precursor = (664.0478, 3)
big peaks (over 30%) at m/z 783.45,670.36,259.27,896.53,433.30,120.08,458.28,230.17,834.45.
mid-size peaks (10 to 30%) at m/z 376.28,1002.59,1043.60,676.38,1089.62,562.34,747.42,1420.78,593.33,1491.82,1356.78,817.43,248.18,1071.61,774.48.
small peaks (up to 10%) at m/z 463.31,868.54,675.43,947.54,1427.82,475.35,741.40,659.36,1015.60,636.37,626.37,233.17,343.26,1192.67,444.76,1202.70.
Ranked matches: {"(+229.16)-IDPDILFISANEGK(+229.16)": "99%"}
Modifications: a TMT 6/10/11-plex tag on the N-terminus and a TMT 6/10/11-plex tag on K14; Chemical formula: C85[13C]8H150N18[15N]2O27; Calculated mass: 1989.1188 Da; Matched intensity: 67%; Bond coverage: 12 of 13; Source protein: Fe(3+)-citrate-binding protein YfmC (yfmC, O34348); Position in protein: 248-261; Organism: Bacillus subtilis; Measured neutral mass: 1989.122 Da; Stretches of unproven order: P3-D4
Annotation: 376.28 -> y1+; 433.30 -> y2+; 562.34 -> y3+; 676.38 -> y4+; 747.42 -> y5+; 834.45 -> y6+; 947.54 -> y7+; 343.26 -> b1+; 458.28 -> b2+; 670.36 -> b4+; 783.45 -> b5+; 896.53 -> b6+; 1043.60 -> b7+; 659.36 -> y4-NH3+; 817.43 -> y6-NH3+; 868.54 -> a6+; 1015.60 -> a7+; 120.08 -> imm. F; 230.17 -> whole tag

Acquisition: The specimen is from Bacillus subtilis PY79. The sample: strain: PY79; material: mature spores; extract: high pH reversed-phase peptide fraction; fraction: 4. Cleavage enzyme: trypsin. Source instrument: Orbitrap Fusion.